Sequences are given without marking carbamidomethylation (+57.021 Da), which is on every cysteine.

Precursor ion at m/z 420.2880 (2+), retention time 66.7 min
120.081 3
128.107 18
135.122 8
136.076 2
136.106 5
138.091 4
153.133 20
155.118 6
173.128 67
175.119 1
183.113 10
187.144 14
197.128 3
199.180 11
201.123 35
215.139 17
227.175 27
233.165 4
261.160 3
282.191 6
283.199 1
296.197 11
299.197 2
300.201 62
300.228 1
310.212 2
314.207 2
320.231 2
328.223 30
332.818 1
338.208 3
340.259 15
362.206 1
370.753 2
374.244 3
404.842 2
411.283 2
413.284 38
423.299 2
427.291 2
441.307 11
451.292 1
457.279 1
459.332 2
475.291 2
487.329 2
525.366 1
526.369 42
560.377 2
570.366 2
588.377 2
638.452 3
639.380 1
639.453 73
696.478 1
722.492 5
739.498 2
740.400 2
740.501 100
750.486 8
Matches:
#1 VTLLLFK[Label:13C(6)] (50%)
#2 VTLIIFK[Label:13C(6)] (50%)
Peak labels for the leading candidate: y1 153.13; y2 300.20; y3 413.28; y4 526.37; y5 639.45; y5 2+ 320.23; y6 740.50; y6 2+ 370.75; b2 201.12; b3 314.21; b4 427.29; y1-H2O 135.12; y1-NH3 136.11; y2-H2O 282.19; y6-H2O 722.49; b2-H2O 183.11; b3-H2O 296.20; a2 173.13; precursor-H2O 2+ 411.28; internal TL-CO 187.14; internal TL-H2O 197.13; internal LL-CO 199.18; internal TL 215.14; internal LL 227.18; internal LF-CO 233.17; internal LF 261.16; internal TLL-H2O 310.21; internal TLL 328.22; internal LLL 340.26; internal LLF 374.24; internal TLLL 441.31; internal LLLF 487.33; imm F 120.08; y2-H2O M+1 283.20

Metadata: Material from Homo sapiens was analysed. Conditions of this sample: material: kidney cells; treatment: proteasome inhibitor MG132; dose: 1 mM; time: 16 hours; medium: SILAC DMEM with 10% dialyzed fetal bovine serum; extract: K-ε-GG ubiquitin remnant peptide enrichment; method: SILAC (heavy Arg10/Lys6 vs light), Orbitrap Elite; silac mix: ASB11 overexpression (heavy) vs empty vector (light). The sample was digested using trypsin. Fragmentation mode: HCD.